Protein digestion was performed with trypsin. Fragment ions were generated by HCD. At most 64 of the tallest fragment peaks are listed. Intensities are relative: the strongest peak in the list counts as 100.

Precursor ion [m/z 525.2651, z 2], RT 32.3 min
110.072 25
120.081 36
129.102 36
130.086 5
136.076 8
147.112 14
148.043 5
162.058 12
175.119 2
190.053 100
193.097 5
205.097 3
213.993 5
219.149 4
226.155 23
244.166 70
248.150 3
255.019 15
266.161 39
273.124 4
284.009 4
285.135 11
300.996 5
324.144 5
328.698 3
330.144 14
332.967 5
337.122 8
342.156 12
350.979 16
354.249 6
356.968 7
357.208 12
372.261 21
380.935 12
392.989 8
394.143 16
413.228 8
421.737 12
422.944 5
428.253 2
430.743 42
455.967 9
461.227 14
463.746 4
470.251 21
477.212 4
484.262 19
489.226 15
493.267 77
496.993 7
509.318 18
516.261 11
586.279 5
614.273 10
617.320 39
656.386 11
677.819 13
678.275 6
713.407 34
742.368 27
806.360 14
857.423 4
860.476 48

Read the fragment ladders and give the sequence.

For precursor m/z 525.2651 and charge 2+: neutral mass 1048.516 Da.

Reading the y ions from the C-terminus, with water plus a proton (19.018) as the start:
y1 147.112: +128.094 = K
y2 244.166: +97.054 = P
y3 372.261: +128.095 = K
y4 509.318: +137.057 = H
y5 656.386: +147.068 = F
y6 713.407: +57.021 = G
y7 860.476: +147.069 = F
Gap from the last y ion to MH+: 189.05 = M(+15.99) with the terminal +42.01

b series (read from the N-terminus; start 1.007, a proton):
b1 190.053: +189.046 = M(+15.99) with the terminal +42.01
b2 337.122: +147.069 = F
b3 394.143: +57.021 = G
b5 678.275: +284.132 = a gap that may be F + H (this step gives no order)
b6 806.360: +128.085 = K
What is left from the last b ion to MH+ less water: 225.15 = a gap that may be K + P (this step gives no order)

The peptide (ac)-M(ox)FGFHKPK is the match, with a theoretical mass of 1048.516 Da.

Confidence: 0.99
Annotation: Imm-H = 110.072, Imm-F = 120.081, y1-18 = 129.102, y1-17 = 130.086, y1 = 147.112, a1 = 162.058, b1 = 190.053, int. FG = 205.097, y2-18 = 226.155, y2 = 244.166, int. HK = 266.161, b2-64 = 273.124, int. FH = 285.135, y5^2 = 328.698, b3-64 = 330.144, b2 = 337.122, int. GFH = 342.156, y3-18 = 354.249, y6^2 = 357.208, y3 = 372.261, b3 = 394.143, int. FHK = 413.228, y7^2 = 430.743, int. GFHK = 470.251, b4-64 = 477.212, int. FGFH = 489.226, parent-64^2 = 493.267, y4 = 509.318, parent-18^2 = 516.261, b5-64 = 614.273, y5 = 656.386, b5 = 678.275, y6 = 713.407, b6-64 = 742.368, b6 = 806.360, y7 = 860.476